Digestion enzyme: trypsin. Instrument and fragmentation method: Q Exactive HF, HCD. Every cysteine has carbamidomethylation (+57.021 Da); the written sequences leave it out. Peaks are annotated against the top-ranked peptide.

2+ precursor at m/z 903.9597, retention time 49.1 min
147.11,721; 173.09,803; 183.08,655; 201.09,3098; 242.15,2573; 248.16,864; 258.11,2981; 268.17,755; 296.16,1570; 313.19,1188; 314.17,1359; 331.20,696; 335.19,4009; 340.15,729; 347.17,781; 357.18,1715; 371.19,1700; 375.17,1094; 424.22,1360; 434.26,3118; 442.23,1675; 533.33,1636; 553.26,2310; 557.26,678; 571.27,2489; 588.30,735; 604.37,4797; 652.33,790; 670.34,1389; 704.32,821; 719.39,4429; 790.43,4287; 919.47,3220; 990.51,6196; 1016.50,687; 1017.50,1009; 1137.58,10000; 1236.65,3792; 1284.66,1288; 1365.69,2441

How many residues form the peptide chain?
Its length is 17 residues.

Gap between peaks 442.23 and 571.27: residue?
The gap amounts to 129.04; the matching residue is glutamate (E) at residue mass 129.04.

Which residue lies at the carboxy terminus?
Lysine, written K.

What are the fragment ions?
147.11: y1 +K
248.16: y2 +T
335.19: y3 +S
434.26: y4 +V
533.33: y5 +V
604.37: y6 +A
719.39: y7 +N(deam)
790.43: y8 +A
919.47: y9 +E
990.51: y10 +A
1137.58: y11 +F
1236.65: y12 +V
1365.69: y13 +E
201.09: b2 +EA
314.17: b3 +L
442.23: b4 +Q
571.27: b5 +E
670.34: b6 +V
183.08: b2-H2O
296.16: b3-H2O
424.22: b4-H2O
553.26: b5-H2O
652.33: b6-H2O
173.09: a2
242.15: LQ internal
258.11: QE internal
313.19: ALQ internal
357.18: QEV internal
371.19: LQE internal

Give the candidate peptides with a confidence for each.
  EALQEVFAEAN(deam)AVVSTK (prob. 0.99)